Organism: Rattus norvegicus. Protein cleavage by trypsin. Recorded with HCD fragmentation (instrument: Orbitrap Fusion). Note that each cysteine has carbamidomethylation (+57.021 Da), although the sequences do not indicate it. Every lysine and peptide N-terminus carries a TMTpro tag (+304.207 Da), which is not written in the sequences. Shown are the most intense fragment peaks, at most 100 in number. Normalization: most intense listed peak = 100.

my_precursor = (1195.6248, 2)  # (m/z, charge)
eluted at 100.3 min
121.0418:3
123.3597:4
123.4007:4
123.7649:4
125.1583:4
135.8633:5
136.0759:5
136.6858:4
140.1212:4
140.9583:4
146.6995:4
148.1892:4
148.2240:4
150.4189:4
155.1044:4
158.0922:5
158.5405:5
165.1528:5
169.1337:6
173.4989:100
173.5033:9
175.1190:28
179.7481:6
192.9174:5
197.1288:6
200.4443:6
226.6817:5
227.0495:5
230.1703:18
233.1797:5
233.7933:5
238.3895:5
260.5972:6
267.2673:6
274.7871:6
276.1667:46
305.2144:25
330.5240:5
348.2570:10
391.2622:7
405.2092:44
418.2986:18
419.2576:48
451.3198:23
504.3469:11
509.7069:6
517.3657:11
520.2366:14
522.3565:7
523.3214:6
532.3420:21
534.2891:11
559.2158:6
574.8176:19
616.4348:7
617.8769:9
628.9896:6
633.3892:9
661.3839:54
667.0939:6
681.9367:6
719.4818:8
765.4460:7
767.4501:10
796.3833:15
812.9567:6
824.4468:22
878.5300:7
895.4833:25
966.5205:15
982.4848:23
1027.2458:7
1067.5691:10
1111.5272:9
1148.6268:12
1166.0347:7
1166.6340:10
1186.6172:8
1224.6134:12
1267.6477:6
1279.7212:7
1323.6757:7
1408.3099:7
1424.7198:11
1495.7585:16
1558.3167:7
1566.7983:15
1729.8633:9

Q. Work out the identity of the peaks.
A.
y1+: 175.1190
y2+: 276.1667
y3+: 405.2092
y4+: 520.2366
y6+: 796.3833
y8+: 982.4848
y9+: 1111.5272
y10+: 1224.6134
y11+: 1323.6757
y12+: 1424.7198
y13+: 1495.7585
y14+: 1566.7983
y15+: 1729.8633
b1+: 419.2576
b2+: 532.3420
b3+: 661.3839
b4+: 824.4468
b5+: 895.4833
b6+: 966.5205
b7+: 1067.5691
b8+: 1166.6340
b9+: 1279.7212
y1-NH3+: 158.0922
b8-H2O+: 1148.6268
a1+: 391.2622
a2+: 504.3469
a3+: 633.3892
precursor-H2O++: 1186.6172
Imm-Y: 136.0759
whole tag: 305.2144

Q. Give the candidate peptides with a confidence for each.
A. NLEYAATVLESVYIDETR
ID confidence: almost certain
Other candidates: none

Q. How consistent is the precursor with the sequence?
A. Taking 1195.6242 as the calculated m/z, the error equals +0.5 ppm.

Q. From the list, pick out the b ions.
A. b1, b2, b3, b4, b5, b6, b7, b8 and b9.

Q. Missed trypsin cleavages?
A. There are none.